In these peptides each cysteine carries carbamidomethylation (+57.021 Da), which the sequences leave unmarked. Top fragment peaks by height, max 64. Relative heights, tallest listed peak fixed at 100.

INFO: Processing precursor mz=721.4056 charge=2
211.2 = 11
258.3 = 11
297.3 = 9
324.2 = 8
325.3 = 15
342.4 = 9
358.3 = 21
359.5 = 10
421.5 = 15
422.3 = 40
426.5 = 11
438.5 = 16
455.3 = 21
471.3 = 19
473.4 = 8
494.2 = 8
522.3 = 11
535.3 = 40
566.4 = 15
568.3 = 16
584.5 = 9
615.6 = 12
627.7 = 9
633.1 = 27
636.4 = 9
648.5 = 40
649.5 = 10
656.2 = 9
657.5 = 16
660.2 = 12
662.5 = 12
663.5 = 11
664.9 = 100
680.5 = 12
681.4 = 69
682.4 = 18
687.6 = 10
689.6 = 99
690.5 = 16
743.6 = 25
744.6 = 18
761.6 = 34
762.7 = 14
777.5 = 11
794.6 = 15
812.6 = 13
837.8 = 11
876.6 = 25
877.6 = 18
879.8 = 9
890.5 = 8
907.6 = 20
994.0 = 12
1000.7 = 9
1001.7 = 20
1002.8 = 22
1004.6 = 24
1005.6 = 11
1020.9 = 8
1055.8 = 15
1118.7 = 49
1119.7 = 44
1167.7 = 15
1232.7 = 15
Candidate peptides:
- LPINQDLLLM(+15.99)QK | 99%
Error: -3.0 ppm
Intensity explained: 52%
Bond coverage: 10 of 11
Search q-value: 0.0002
Order taken from the database: Q11-K12
Fragment matches:
y3	422.3
y4	535.3
y5	648.5
y6	761.6
y7	876.6
y8	1004.6
y9	1118.7
y11^2+	664.9
b2	211.2
b3	324.2
b4	438.5
b5	566.4
b6	681.4
b7	794.6
b8	907.6
b10	1167.7
y2-NH3	258.3
b7-NH3	777.5
b8-NH3	890.5
y5 isotope	649.5
b6 isotope	682.4
y6 isotope	762.7
y7 isotope	877.6
y8 isotope	1005.6
y9 isotope	1119.7

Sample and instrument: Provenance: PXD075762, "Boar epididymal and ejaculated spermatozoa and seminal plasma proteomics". Material from Sus scrofa domesticus was analysed. Experimental condition: strain: Pietrain; material: epididymal spermatozoa; health: mature fertile; fraction: gel band 19; extract: SDS extraction, SDS-PAGE in-gel tryptic digest. Proteolysis: trypsin. Precursors were fragmented using CID; instrument: LTQ Orbitrap Velos. Fragment masses are of low resolution, good to about 0.5 m/z.